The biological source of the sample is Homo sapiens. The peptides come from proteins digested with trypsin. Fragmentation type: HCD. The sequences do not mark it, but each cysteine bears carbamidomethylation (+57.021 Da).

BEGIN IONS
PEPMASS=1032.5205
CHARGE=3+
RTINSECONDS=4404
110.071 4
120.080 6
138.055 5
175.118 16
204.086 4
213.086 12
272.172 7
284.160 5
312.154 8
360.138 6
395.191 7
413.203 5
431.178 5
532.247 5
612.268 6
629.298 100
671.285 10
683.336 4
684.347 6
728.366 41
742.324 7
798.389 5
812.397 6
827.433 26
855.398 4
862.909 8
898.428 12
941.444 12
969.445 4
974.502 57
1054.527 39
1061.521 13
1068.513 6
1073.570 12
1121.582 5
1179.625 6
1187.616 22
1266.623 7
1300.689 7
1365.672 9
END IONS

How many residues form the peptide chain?
The peptide has 28 residues.

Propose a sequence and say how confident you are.
1) ASIFHQQELPDVTEEALNVFVVPGQGDR (confident)

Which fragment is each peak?
y6 = 629.298, y9 = 974.502, y7 = 728.366, b9 = 1054.527, y8 = 827.433, y11 = 1187.616, y1 = 175.118, b19 2+ = 1061.521, y10 = 1073.570, internal PD = 213.086, b16 2+ = 898.428, b8 = 941.444, internal PDVTEE = 671.285, b12 = 1365.672, internal PDV = 312.154, b15 2+ = 862.909, b11 = 1266.623, y12 = 1300.689, internal TEE = 360.138, imm F = 120.080, b6 = 684.347, y6-NH3 = 612.268, b7 = 812.397, b14 2+ = 798.389, internal TEEA = 431.178, y5 = 532.247, internal PDVT = 413.203, imm H = 110.071, b12 2+ = 683.336